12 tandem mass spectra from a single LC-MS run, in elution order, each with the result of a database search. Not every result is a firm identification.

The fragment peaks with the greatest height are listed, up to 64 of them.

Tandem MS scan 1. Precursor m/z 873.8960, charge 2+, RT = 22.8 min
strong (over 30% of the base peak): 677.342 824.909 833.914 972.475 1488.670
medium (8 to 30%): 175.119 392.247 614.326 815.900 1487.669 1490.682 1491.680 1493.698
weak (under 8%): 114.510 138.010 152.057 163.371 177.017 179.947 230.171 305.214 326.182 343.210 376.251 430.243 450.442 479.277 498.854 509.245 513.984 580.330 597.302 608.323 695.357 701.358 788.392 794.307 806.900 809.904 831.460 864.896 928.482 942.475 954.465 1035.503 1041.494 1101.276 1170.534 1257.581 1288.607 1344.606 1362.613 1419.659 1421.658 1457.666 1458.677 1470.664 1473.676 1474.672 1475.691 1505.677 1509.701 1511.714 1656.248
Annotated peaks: 824.909: p-H3PO4^2, 972.475: y10, 677.342: b4-H3PO4, 614.326: y6, 175.119: y1, 392.247: b1, 788.392: y8, 343.210: y3, 608.323: b3, 430.243: y4, 1035.503: b8-H3PO4, 1041.494: y11-H3PO4, 701.358: y7, 305.214: cleaved tag, 326.182: y3-NH3, 597.302: y6-NH3, 1257.581: y13-H3PO4, 1170.534: y12-H3PO4, 479.277: b2, 864.896: p-H2O^2, 954.465: y10-H2O, 580.330: a3
Proposed peptide: [TMTpro]-SSES[Phospho]PSSSPSSPAR
Assignment confidence: good, 95%
PTMs: a TMTpro tag on the N-terminus and phosphorylation on S4
Formula: C61[13C]7H113N18[15N]2O31P

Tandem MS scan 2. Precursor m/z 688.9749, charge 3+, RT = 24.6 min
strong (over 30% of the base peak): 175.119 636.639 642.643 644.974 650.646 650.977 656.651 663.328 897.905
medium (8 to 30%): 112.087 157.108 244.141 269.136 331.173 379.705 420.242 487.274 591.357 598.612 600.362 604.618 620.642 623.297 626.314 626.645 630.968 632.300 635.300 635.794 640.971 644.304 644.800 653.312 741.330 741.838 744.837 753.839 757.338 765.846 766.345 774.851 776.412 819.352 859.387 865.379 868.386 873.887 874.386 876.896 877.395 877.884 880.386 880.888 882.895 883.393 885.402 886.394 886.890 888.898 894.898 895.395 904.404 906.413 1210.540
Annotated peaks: 663.328: b3, 175.119: y1, 420.242: b1, 112.087: imm R-NH3, 244.141: y2-H3PO4, 157.108: y1-H2O, 487.274: y4-H3PO4, 331.173: y3-H3PO4, 379.705: y6-H3PO4^2, 776.412: b4
Proposed peptide: [TMTpro]-DQDLASC[Carbamidomethyl]DRDRSS[Phospho]R
Assignment confidence: tentative, 60%
Lower-ranked matches: [TMTpro]-DQDLASC[Carbamidomethyl]DRDRS[Phospho]SR (tentative, 40%)

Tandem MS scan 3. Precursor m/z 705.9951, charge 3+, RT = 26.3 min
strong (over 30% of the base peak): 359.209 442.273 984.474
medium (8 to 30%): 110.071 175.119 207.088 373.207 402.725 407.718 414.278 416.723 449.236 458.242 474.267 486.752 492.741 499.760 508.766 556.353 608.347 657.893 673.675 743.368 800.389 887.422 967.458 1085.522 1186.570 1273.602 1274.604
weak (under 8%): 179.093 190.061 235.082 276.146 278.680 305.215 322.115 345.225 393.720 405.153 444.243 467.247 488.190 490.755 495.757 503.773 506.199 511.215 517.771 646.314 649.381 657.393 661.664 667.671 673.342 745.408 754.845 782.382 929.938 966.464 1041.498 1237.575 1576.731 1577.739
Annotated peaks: 984.474: y10, 442.273: b1, 474.267: y4, 414.278: a1, 110.071: imm H, 887.422: y9, 800.389: y8, 743.368: y7, 1085.522: y11, 1186.570: y12, 373.207: b4-H3PO4^2, 416.723: b5-H3PO4^2, 608.347: b3-H3PO4, 1274.604: y13 isotope, 175.119: y1, 1273.602: y13, 673.675: p-H3PO4^3 isotope, 492.741: y10^2, 305.215: cleaved tag, 966.464: y10-H2O, 345.225: y3, 1577.739: y16-H3PO4 isotope, 673.342: p-H3PO4^3, 646.314: y6, 517.771: b7-H3PO4^2, 782.382: y8-H2O, 511.215: int(PSGPGD), 745.408: b4-H3PO4, 1576.731: y16-H3PO4, 467.247: b6-H3PO4^2
Proposed peptide: [TMTpro]-HPS[Phospho]HSTTPSGPGDEVAR
Assignment confidence: firm, 99%
PTMs: a TMTpro tag on the N-terminus and phosphorylation on S3
Formula: C79[13C]7H136N25[15N]2O33P

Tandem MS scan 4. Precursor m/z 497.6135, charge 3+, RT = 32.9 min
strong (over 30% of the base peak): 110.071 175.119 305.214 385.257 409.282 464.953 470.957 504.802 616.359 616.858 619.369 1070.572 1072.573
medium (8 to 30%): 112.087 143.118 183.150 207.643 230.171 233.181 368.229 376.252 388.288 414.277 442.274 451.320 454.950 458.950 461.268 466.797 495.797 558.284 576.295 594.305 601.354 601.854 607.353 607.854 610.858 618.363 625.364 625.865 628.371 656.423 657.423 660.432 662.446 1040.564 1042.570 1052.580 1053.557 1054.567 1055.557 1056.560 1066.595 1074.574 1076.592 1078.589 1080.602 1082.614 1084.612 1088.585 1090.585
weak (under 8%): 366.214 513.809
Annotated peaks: 464.953: p-H3PO4^3, 409.282: y4^2, 175.119: y1, 504.802: b4-H3PO4^2, 305.214: cleaved tag, 385.257: y3, 576.295: b3-H3PO4, 368.229: y3-NH3, 112.087: imm R-NH3, 466.797: y5^2, 461.268: b2-H3PO4
Proposed peptide: [TMTpro]-S[Phospho]SDK[TMTpro]PIR
Assignment confidence: fair, 65%
Lower-ranked matches: [TMTpro]-SS[Phospho]DK[TMTpro]PIR (speculative, 35%)

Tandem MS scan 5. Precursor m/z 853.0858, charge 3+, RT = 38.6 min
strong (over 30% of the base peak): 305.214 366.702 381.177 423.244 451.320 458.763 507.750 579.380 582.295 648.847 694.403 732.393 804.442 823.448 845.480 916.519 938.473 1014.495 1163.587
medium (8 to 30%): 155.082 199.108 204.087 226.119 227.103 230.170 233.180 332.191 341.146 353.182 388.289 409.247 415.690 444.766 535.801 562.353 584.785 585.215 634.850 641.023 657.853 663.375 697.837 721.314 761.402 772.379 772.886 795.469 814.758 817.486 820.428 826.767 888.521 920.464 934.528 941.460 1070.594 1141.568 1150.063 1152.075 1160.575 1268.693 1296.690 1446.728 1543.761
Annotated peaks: 423.244: b5-H3PO4^2, 366.702: b4-H3PO4^2, 579.380: y2, 1163.587: y7, 916.519: b6-H3PO4, 451.320: y1, 845.480: b5-H3PO4, 732.393: b4-H3PO4, 823.448: y4, 938.473: y5, 507.750: b6^2, 458.763: b6-H3PO4^2, 1014.495: b6, 582.295: y7^2, 694.403: y3, 381.177: int(PGPE), 305.214: cleaved tag, 648.847: b10-H3PO4^2, 341.146: int(PQD), 663.375: b3, 820.428: p-H3PO4^3, 1543.761: y11, 772.886: y11^2 isotope, 562.353: y2-NH3, 226.119: int(PQ), 1296.690: b10-H3PO4, 535.801: b8-H3PO4^2, 772.379: y11^2, 1070.594: b8-H3PO4, 332.191: b3^2, 155.082: int(PG), 227.103: int(PE), 761.402: b12-H3PO4^2, 585.215: int(PQDED), 697.837: b10^2, 584.785: b8^2, 920.464: y5-H2O, 199.108: int(PE-CO), 415.690: b4^2
Proposed peptide: [TMTpro]-SRDS[Phospho]LAPGPEPQDEDQK[TMTpro]
Assignment confidence: firm, 99%
PTMs: a TMTpro tag on the N-terminus, phosphorylation on S4 and a TMTpro tag on K17
Formula: C92[13C]14H172N25[15N]4O41P

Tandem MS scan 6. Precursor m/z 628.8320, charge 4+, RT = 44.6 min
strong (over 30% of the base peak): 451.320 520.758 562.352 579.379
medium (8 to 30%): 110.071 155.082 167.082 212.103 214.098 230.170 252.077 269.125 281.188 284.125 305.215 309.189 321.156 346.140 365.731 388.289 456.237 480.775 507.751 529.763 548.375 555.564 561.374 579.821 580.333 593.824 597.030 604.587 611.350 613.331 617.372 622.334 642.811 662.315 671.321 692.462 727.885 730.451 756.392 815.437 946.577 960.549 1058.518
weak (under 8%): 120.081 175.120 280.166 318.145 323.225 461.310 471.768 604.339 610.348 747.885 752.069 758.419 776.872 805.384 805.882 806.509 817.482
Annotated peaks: 451.320: y1, 579.379: y2, 562.352: y2-NH3, 520.758: b6-H2O^2, 212.103: int(PN), 671.321: b9^2, 529.763: b6^2, 305.215: cleaved tag, 692.462: y3, 642.811: b8^2, 622.334: b9-H3PO4^2, 662.315: b9-H2O^2, 269.125: int(GPN), 456.237: b5-H2O^2, 593.824: b8-H3PO4^2, 604.587: p-H3PO4^4 isotope, 480.775: b6-H3PO4^2, 960.549: b6-H3PO4, 1058.518: b6, 365.731: b4-H3PO4^2, 155.082: int(GP), 727.885: b11-H3PO4^2, 730.451: b4-H3PO4, 309.189: b3-H3PO4^2, 617.372: b3-H3PO4, 756.392: b12-H3PO4^2, 284.125: int(PEG), 805.882: b12^2 isotope, 604.339: p-H3PO4^4, 806.509: y4, 776.872: b11^2, 805.384: b12^2
Proposed peptide: [TMTpro]-RSS[Phospho]ITEPEGPNGPNIQK[TMTpro]
Assignment confidence: tentative, 60%
Lower-ranked matches: [TMTpro]-RS[Phospho]SITEPEGPNGPNIQK[TMTpro] (speculative, 35%)

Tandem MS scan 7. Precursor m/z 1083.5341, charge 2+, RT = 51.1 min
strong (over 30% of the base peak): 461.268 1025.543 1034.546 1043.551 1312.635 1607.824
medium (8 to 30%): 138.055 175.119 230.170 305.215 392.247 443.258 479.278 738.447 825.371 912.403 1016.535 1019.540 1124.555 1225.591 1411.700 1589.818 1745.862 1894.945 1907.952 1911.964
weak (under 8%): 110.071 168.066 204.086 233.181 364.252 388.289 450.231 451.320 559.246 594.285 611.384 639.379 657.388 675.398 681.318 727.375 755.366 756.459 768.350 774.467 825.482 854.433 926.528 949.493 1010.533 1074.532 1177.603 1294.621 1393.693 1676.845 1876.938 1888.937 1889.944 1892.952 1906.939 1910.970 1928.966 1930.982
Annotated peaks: 461.268: b2-H3PO4, 1607.824: y17, 1312.635: y14, 1034.546: p-H3PO4^2, 305.215: cleaved tag, 1411.700: y15, 392.247: b1, 912.403: y10, 825.371: y9, 175.119: y1, 1124.555: y12, 1589.818: y17-H2O, 755.366: b4, 1676.845: y18-H3PO4, 1294.621: y14-H2O, 854.433: b5, 657.388: b4-H3PO4, 1074.532: p-H2O^2, 727.375: a4, 756.459: b5-H3PO4, 594.285: y6, 681.318: y7, 364.252: a1, 559.246: b2, 768.350: y8, 1393.693: y15-H2O, 450.231: y4
Proposed peptide: [TMTpro]-SS[Phospho]PVVSTVLSGSSGSSSTR
Assignment confidence: firm, 99%
PTMs: a TMTpro tag on the N-terminus and phosphorylation on S2
Formula: C79[13C]7H150N23[15N]2O37P

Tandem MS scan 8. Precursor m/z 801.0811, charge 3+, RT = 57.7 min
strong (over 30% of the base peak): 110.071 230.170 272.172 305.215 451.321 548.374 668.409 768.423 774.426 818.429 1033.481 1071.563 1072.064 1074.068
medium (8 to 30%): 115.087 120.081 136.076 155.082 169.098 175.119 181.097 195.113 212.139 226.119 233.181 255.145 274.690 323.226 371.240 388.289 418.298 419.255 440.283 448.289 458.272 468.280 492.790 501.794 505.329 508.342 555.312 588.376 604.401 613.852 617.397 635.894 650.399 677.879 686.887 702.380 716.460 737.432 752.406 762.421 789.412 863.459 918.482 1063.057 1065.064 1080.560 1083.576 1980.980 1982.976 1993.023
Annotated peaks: 668.409: y6, 768.423: p-H3PO4^3, 272.172: y2, 305.215: cleaved tag, 818.429: b9-H3PO4^2, 1033.481: b6, 635.894: y9-H3PO4^2, 458.272: y4, 468.280: b1, 120.081: imm F, 371.240: y3, 255.145: y2-NH3, 175.119: y1, 555.312: b2, 737.432: y7-H3PO4, 136.076: imm Y, 702.380: b3, 650.399: y6-H2O, 440.283: a1, 789.412: b4
Proposed peptide: [TMTpro]-YSFSEDTK[TMTpro]S[Phospho]PLSVPR
Assignment confidence: firm, 99%
PTMs: a TMTpro tag on the N-terminus, a TMTpro tag on K8 and phosphorylation on S9
Formula: C92[13C]14H168N21[15N]4O35P

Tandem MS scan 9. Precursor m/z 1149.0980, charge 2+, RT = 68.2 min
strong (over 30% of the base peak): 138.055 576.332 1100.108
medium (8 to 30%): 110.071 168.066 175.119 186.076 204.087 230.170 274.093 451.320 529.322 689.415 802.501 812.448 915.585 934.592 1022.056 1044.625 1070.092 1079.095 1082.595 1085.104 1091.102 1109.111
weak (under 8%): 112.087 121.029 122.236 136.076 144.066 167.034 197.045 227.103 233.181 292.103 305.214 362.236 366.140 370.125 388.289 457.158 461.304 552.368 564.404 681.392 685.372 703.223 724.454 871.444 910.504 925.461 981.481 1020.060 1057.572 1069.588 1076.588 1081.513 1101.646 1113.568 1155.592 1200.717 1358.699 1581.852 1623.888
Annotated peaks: 1100.108: p-H3PO4^2, 576.332: b3, 802.501: b5, 175.119: y1, 689.415: b4, 1044.625: b7, 915.585: b6, 529.322: y4, 812.448: y15-H3PO4^2, 305.214: cleaved tag, 1155.592: y11-H3PO4, 461.304: b2, 685.372: y6-H3PO4, 1101.646: b8, 362.236: b1, 1200.717: b9, 1623.888: y15-H3PO4, 871.444: y8-H3PO4, 112.087: imm R-NH3
Proposed peptide: [TMTpro]-GVDLLLEGVQGESS[Phospho]PTRR
Assignment confidence: fair, 80%
Lower-ranked matches: [TMTpro]-GVDLLLEGVQGES[Phospho]SPTRR (speculative, 15%)

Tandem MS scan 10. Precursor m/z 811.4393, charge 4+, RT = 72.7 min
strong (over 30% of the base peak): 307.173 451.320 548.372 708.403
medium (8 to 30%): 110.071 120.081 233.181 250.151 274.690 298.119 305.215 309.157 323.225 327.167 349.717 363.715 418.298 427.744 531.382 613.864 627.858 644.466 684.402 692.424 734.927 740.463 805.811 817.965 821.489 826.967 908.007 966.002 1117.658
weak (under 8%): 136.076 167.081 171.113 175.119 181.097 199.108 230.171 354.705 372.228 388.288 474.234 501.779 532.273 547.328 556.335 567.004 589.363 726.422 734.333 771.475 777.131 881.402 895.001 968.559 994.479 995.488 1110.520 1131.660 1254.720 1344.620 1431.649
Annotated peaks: 548.372: y2, 451.320: y1, 708.403: y3, 627.858: b9^2, 110.071: imm H, 120.081: imm F, 966.002: b15-H2O^2, 826.967: b13-H3PO4^2, 305.215: cleaved tag, 327.167: int(PTQ), 684.402: b10^2, 644.466: b3, 734.927: b11^2, 418.298: b1, 531.382: b2, 274.690: y2^2, 309.157: int(PTQ-H2O), 1117.658: b8, 821.489: y4, 1254.720: b9, 181.097: int(PT-H2O), 199.108: int(PT), 474.234: int(PTQF), 354.705: y3^2, 968.559: y5, 171.113: int(PT-CO)
Proposed peptide: [TMTpro]-LIIQSSNGHITTT[Phospho]PTPTQFLC[Carbamidomethyl]PK[TMTpro]
Assignment confidence: fair, 65%
Lower-ranked matches: [TMTpro]-LIIQSSNGHITT[Phospho]TPTPTQFLC[Carbamidomethyl]PK[TMTpro] (speculative, 10%); [TMTpro]-LIIQSSNGHITTTPT[Phospho]PTQFLC[Carbamidomethyl]PK[TMTpro] (speculative, 5%)

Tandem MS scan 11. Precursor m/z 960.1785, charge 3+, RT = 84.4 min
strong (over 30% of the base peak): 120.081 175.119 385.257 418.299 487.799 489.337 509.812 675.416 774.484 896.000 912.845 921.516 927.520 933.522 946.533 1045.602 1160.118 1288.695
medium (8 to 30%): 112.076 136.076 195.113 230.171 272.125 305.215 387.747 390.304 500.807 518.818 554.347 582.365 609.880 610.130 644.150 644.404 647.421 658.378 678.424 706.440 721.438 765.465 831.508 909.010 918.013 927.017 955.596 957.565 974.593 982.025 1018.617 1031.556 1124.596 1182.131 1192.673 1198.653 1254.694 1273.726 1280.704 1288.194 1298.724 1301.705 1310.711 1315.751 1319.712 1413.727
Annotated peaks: 946.533: b6, 385.257: y3, 675.416: b3, 927.520: p-H3PO4^3, 175.119: y1, 418.299: b1, 489.337: b2, 774.484: b4, 1045.602: b7, 509.812: y9-H3PO4^2, 120.081: imm F, 390.304: a1, 918.013: y17-H3PO4^2, 1315.751: y12-H3PO4, 647.421: a3, 305.215: cleaved tag, 1018.617: y9-H3PO4, 272.125: int(VGD), 1198.653: b20-H3PO4^2, 765.465: y7-H3PO4, 1182.131: y22-H3PO4^2, 658.378: y12-H3PO4^2, 831.508: b5, 1413.727: y12, 1192.673: b8
Proposed peptide: [TMTpro]-LAWVGDVFTATPAEPRPLTS[Phospho]PLR
Assignment confidence: good, 95%
PTMs: a TMTpro tag on the N-terminus and phosphorylation on S20
Formula: C123[13C]7H206N31[15N]2O38P

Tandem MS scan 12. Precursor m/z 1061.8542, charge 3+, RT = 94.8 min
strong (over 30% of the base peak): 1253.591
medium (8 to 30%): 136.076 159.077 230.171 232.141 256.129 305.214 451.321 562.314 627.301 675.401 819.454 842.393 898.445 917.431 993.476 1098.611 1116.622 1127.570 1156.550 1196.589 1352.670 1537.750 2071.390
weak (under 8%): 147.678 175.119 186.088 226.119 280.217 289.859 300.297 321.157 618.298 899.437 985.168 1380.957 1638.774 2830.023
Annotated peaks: 1253.591: y10, 675.401: b4-H3PO4, 1196.589: b9-H2O, 562.314: b3-H3PO4, 136.076: imm Y, 842.393: b5-H2O, 1537.750: y13, 1116.622: b9-H3PO4, 1352.670: y11, 232.141: y2, 1127.570: b8, 256.129: int(SPA), 819.454: b6-H3PO4, 993.476: y8, 627.301: y10^2, 159.077: int(TG), 305.214: cleaved tag, 1156.550: y9, 917.431: b6, 1638.774: y14, 186.088: int(GQ), 175.119: y1, 618.298: y10-H2O^2
Proposed peptide: [TMTpro]-TSS[Phospho]ISGPLSPAYTGQVPYNYNQLEGR
Assignment confidence: tentative, 55%
Lower-ranked matches: [TMTpro]-TS[Phospho]SISGPLSPAYTGQVPYNYNQLEGR (speculative, 30%); [TMTpro]-T[Phospho]SSISGPLSPAYTGQVPYNYNQLEGR (speculative, 10%)

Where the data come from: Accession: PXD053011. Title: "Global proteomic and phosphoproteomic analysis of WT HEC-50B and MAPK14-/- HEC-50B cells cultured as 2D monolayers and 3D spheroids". The sample is from Homo sapiens. The study asks how 3D spheroid culture, which mimics malignant peritoneal effusion, changes the proteome and phosphoproteome of high grade endometrial carcinoma cells, and whether the kinase MAPK14 (p38a) is needed for these changes. Wild type and MAPK14 knockout HEC-50B cells were grown as 2D monolayers or 3D spheroids for 12 days in biological triplicate, then TMTpro 16plex labelled and pooled. These runs are the phosphopeptide-enriched fractions of the pooled plex. CSK lysis, reduction/alkylation, LysC/trypsin digestion, TMTpro 16plex labelling, pooling, high pH reversed-phase fractionation, Fe-NTA phosphopeptide enrichment; nanoLC on Aurora C18, 100 min gradient, Orbitrap Exploris 480 turboTMTpro, HCD. Sample details: strain: HEC-50B; material: cells; time: 12 days culture; extract: phosphopeptides (Fe-NTA enrichment); mixed conditions: wild type and MAPK14 knockout, 2D monolayer and 3D spheroid; fraction: 3. Digestion of the proteins employed trypsin. Fragmentation by HCD; spectra measured on Orbitrap Exploris 480.